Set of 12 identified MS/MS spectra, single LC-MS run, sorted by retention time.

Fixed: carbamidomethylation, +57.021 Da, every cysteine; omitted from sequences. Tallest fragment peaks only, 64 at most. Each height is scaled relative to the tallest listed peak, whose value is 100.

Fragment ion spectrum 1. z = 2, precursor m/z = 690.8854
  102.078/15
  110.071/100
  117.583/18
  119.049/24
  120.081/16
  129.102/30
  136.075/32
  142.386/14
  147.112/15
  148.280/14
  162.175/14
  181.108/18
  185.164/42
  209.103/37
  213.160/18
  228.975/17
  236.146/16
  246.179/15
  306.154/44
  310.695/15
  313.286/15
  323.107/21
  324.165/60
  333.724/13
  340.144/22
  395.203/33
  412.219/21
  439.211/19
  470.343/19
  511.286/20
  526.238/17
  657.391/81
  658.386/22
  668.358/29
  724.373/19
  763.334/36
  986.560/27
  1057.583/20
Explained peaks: 147.112 is y1, 246.179 is y2, 657.391 is y7, 986.560 is y10, 1057.583 is y11, 324.165 is b3, 395.203 is b4, 526.238 is b5, 724.373 is b7, 129.102 is y1-H2O, 306.154 is b3-H2O, 181.108 is internal HA-CO, 185.164 is internal LV-CO, 209.103 is internal HA, 213.160 is internal LV, 340.144 is internal HAM, 412.219 is internal PGSGL, 439.211 is internal VHAM, 511.286 is internal PGSGLV, 110.071 is H immonium
Possible sequences:
- SVHAMVVPGSGLVK (0.90)
PTMs: none
Protein's organism: Nitrospira moscoviensis
Precursor neutral mass: 1379.756 Da

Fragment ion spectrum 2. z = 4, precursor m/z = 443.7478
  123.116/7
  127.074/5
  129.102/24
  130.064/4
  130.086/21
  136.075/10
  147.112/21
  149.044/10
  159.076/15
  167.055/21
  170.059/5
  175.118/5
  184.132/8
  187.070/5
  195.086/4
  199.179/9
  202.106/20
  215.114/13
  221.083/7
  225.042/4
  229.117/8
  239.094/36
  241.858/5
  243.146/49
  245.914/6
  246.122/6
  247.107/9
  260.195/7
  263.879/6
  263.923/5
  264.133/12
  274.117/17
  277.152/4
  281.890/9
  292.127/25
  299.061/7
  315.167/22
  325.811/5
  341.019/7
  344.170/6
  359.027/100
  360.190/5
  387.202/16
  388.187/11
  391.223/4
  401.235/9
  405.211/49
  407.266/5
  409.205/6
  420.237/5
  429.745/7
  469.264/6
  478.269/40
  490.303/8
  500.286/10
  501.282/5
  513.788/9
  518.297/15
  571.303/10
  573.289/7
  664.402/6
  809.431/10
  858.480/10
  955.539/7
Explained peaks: 147.112 is y1, 260.195 is y2, 407.266 is y3, 664.402 is y5, 401.235 is y6++, 858.480 is y7, 429.745 is y7++, 955.539 is y8, 478.269 is y8++, 513.788 is y9++, 571.303 is y10++, 292.127 is b2, 405.211 is b3, 518.297 is b4, 129.102 is y1-H2O, 130.086 is y1-NH3, 469.264 is y8-H2O++, 274.117 is b2-H2O, 387.202 is b3-H2O, 388.187 is b3-NH3, 500.286 is b4-H2O, 264.133 is a2, 490.303 is a4, 420.237 is internal PGHK, 136.075 is Y immonium
Possible sequences:
- QYIIIDAPGHKEFLK (0.99)
PTMs: none
Protein's organism: Nitrospira moscoviensis
Precursor neutral mass: 1770.962 Da

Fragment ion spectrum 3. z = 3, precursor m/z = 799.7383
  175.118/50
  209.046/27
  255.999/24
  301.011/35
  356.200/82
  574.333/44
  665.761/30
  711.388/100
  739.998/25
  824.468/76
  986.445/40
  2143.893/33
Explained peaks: 175.118 is y1, 574.333 is y5, 711.388 is y6, 824.468 is y7, 356.200 is b3, 986.445 is b9
Possible sequences:
- AQRPSTCNAMETLLIHQSIAR (0.90)
PTMs: only the fixed ones
Protein's organism: Nitrospira moscoviensis
Precursor neutral mass: 2396.193 Da

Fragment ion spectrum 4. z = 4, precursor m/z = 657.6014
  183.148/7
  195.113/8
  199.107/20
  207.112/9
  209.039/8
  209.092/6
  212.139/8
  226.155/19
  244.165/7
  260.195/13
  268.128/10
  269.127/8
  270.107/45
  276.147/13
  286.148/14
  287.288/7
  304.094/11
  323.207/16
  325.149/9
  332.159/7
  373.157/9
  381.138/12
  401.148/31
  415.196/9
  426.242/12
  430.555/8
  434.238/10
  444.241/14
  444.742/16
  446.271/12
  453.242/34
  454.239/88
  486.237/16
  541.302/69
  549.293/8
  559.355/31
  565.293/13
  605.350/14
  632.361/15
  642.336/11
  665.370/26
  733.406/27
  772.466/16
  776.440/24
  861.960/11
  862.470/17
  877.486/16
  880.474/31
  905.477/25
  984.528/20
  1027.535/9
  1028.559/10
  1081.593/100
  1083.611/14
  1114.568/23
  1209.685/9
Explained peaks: 446.271 is y4, 559.355 is y5, 772.466 is y7, 984.528 is y9, 1081.593 is y10, 541.302 is y10++, 1209.685 is y11, 605.350 is y11++, 861.960 is y16++, 286.148 is b2, 454.239 is b4, 276.147 is b5++, 776.440 is b7, 905.477 is b8, 453.242 is b8++, 269.127 is b2-NH3, 444.241 is b8-H2O++, 426.242 is a4, 877.486 is a8, 195.113 is internal PP, 226.155 is internal PK, 270.107 is internal PGD, 304.094 is internal GDM, 323.207 is internal PPK, 401.148 is internal PGDM
Possible sequences:
- REPAPPKEPGDMIKPPDNVLASLR (0.90)
PTMs: none
Protein's organism: Nitrospira moscoviensis
Precursor neutral mass: 2626.376 Da
Probably co-isolated: TPSFFTGSEVIK (2+, m/z 656.84): 199.107 is b2, 260.195 is y2, 632.361 is y6, 733.406 is y7, 880.474 is y8, 1027.535 is y9, 1114.568 is y10

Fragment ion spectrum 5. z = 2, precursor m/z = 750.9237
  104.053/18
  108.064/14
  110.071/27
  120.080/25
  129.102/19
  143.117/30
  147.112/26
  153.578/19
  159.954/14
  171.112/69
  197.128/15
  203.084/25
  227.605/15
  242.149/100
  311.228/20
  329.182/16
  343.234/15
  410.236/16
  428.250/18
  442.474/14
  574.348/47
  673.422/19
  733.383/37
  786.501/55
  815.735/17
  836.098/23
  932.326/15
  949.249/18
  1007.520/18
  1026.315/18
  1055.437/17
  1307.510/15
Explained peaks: 147.112 is y1, 574.348 is y6, 673.422 is y7, 786.501 is y8, 171.112 is b2, 242.149 is b3, 129.102 is y1-H2O, 143.117 is a2, 203.084 is internal AM, 329.182 is internal GSAI, 104.053 is M immonium
Possible sequences:
- VAAMADGVIVGSAIVK (0.90)
PTMs: none
Protein's organism: Nitrospira moscoviensis
Precursor neutral mass: 1499.833 Da

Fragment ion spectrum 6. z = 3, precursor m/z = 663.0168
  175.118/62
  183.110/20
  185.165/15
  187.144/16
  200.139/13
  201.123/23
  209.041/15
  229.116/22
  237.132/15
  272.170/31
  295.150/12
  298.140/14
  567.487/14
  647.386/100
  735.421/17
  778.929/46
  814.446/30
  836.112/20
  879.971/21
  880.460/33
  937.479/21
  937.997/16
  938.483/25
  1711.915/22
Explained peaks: 175.118 is y1, 647.386 is y5, 735.421 is y12++, 778.929 is y13++, 814.446 is y14++, 879.971 is y15++, 937.479 is y16++, 229.116 is b2, 201.123 is a2
Possible sequences:
- IDMASPNINLRDPVLYR (0.90)
PTMs: none
Protein's organism: Nitrospira moscoviensis
Precursor neutral mass: 1986.029 Da

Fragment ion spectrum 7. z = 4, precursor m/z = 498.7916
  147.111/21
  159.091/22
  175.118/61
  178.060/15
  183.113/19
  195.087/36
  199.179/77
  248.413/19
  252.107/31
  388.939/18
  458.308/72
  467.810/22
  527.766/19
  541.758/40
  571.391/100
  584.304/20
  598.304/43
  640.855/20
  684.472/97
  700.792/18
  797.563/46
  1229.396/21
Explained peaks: 175.118 is y1, 458.308 is y4, 571.391 is y5, 684.472 is y6, 797.563 is y7, 467.810 is y8++, 598.304 is b11++, 199.179 is a2, 195.087 is internal GH, 252.107 is internal HN
Possible sequences:
- LLGHNHIGSEHLLLGLLR (0.90)
PTMs: none
Protein's organism: Nitrospira moscoviensis
Precursor neutral mass: 1991.137 Da

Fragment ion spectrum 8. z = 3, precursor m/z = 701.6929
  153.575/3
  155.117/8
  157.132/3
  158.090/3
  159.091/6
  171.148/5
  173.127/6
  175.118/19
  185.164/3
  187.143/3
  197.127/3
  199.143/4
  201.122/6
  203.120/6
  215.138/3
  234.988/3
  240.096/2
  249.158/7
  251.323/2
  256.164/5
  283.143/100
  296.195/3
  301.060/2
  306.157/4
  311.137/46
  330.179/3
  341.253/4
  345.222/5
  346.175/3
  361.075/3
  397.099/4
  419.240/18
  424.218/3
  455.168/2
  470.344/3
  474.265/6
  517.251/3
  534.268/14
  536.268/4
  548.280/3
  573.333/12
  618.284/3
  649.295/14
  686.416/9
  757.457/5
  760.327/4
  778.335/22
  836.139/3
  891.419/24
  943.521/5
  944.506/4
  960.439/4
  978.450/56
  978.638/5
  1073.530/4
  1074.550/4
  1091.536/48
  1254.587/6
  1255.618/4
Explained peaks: 175.118 is y1, 345.222 is y3, 474.265 is y4, 573.333 is y5, 686.416 is y6, 757.457 is y7, 943.521 is y9, 199.143 is b2, 256.164 is b3, 158.090 is y1-NH3, 171.148 is a2
Possible sequences:
- VVGLMSGTSGDGVDAALVEIGR (0.90)
PTMs: none
Protein's organism: Nitrospira moscoviensis
Precursor neutral mass: 2102.057 Da

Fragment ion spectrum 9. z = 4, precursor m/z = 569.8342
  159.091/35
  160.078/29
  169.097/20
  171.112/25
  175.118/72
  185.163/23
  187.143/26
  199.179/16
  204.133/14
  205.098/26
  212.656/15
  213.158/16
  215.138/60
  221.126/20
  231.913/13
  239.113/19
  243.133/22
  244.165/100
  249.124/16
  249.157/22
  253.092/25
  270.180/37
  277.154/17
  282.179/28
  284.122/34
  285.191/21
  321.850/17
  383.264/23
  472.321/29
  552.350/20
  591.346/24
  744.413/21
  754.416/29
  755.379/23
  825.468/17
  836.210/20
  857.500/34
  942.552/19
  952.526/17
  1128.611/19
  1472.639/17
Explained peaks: 175.118 is y1, 472.321 is y4, 285.191 is y5++, 825.468 is y15++, 171.112 is b2, 270.180 is b3, 383.264 is b4, 552.350 is y5-NH3, 282.179 is internal PAL, 284.122 is internal DPA
Possible sequences:
- IGVILMAATNRPEILDPALLR (0.90)
PTMs: none
Protein's organism: Nitrospira moscoviensis
Precursor neutral mass: 2275.308 Da

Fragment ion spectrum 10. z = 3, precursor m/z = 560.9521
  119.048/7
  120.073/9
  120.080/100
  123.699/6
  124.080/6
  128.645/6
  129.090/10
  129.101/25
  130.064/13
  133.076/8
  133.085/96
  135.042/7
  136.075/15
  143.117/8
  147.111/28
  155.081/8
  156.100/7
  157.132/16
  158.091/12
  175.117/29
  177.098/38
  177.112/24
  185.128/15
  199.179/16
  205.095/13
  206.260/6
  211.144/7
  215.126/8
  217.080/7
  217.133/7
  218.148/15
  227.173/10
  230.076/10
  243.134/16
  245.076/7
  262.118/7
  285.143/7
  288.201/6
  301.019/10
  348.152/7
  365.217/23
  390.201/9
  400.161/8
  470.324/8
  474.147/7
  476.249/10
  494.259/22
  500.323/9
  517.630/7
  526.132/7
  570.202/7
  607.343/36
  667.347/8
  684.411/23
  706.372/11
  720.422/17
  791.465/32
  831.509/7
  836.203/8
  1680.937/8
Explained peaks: 147.111 is y1, 218.148 is y2, 365.217 is y3, 494.259 is y4, 607.343 is y5, 720.422 is y6, 791.465 is y7, 205.095 is b2, 129.101 is y1-H2O, 476.249 is y4-H2O, 177.098 is a2, 348.152 is internal EFA, 390.201 is internal IEF, 474.147 is internal NDDE, 120.080 is F immonium
Possible sequences:
- GFNDDELVALIEFAK (0.99)
PTMs: none
Protein's organism: Nitrospira moscoviensis
Precursor neutral mass: 1679.834 Da

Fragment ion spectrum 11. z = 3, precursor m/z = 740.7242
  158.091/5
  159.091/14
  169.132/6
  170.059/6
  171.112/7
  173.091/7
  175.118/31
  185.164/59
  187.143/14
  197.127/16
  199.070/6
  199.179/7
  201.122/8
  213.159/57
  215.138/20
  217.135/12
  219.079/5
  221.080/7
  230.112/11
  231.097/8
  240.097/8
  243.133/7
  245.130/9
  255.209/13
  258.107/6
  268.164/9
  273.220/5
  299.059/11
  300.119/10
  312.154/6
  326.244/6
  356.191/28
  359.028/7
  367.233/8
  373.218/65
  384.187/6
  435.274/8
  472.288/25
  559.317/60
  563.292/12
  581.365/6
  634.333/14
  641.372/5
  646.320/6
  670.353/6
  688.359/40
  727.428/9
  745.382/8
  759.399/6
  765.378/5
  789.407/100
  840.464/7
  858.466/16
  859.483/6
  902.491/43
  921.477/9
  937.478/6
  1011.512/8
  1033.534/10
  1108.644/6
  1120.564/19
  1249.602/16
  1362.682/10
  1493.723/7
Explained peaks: 175.118 is y1, 373.218 is y3, 472.288 is y4, 559.317 is y5, 688.359 is y6, 789.407 is y7, 902.491 is y8, 1033.534 is y9, 1120.564 is y10, 1249.602 is y11, 1362.682 is y12, 1493.723 is y13, 213.159 is b2, 326.244 is b3, 727.428 is b7, 858.466 is b8, 158.091 is y1-NH3, 356.191 is y3-NH3, 670.353 is y6-H2O, 581.365 is b6-H2O, 840.464 is b8-H2O, 185.164 is a2, 169.132 is internal VP-CO, 173.091 is internal TA, 187.143 is internal IT-CO, 197.127 is internal VP, 215.138 is internal IT, 217.135 is internal ML-CO, 219.079 is internal SM, 230.112 is internal TQ, 231.097 is internal TE, 243.133 is internal LE, 245.130 is internal ML
Possible sequences:
- VIITATQMLESMITESVPTR (0.99)
PTMs: none
Protein's organism: Nitrospira moscoviensis
Precursor neutral mass: 2219.151 Da

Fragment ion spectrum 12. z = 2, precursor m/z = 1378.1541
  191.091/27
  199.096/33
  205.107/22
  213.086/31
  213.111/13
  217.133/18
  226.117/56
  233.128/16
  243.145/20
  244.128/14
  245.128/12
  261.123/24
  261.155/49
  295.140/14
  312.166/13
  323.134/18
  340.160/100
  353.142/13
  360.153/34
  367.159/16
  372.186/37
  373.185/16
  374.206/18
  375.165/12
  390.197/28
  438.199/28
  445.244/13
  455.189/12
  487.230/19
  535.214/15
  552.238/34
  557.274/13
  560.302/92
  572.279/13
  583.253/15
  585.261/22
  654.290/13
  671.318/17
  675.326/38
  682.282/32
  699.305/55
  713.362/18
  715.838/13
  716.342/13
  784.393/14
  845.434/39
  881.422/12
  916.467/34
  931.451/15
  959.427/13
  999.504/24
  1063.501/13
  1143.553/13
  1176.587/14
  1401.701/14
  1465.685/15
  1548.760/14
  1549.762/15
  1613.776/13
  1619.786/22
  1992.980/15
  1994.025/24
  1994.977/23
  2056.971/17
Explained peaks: 261.155 is y2, 390.197 is y3, 560.302 is y5, 675.326 is y6, 845.434 is y8, 916.467 is y9, 1063.501 is y10, 1176.587 is y11, 1465.685 is y14, 2056.971 is y19, 245.128 is b2, 360.153 is b3, 585.261 is b6, 699.305 is b7, 959.427 is b9, 1143.553 is b11, 243.145 is y2-H2O, 244.128 is y2-NH3, 372.186 is y3-H2O, 999.504 is y10-CH4SO, 1401.701 is y14-CH4SO, 1548.760 is y15-CH4SO, 682.282 is b7-NH3, 217.133 is a2, 226.117 is internal PGA, 340.160 is internal PGAN, 367.159 is internal PDPG, 374.206 is internal PYL, 375.165 is internal NPY, 438.199 is internal PDPGA, 445.244 is internal PYLA, 552.238 is internal PDPGAN, 1549.762 is y15-CH4SO 13C
Possible sequences:
- FPDPGANPYLAFSAMLM[Oxidation]AGLDGIENK (0.99)
PTMs: oxidation on M17
Protein's organism: Nitrospira moscoviensis
Precursor neutral mass: 2754.294 Da

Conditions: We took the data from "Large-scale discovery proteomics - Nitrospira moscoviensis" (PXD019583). The sample was sourced from Nitrospira moscoviensis. Sample details: run type: fraction series; strain: M-1; genome: NZ_CP011801.1; material: cells; medium: NOB mineral salts medium with nitrite; setting: membrane bioreactor, steady state; extract: soluble protein fraction, high pH reversed-phase fractionated; fraction: high pH fraction 8. Digest: trypsin. MS instrument: Q Exactive.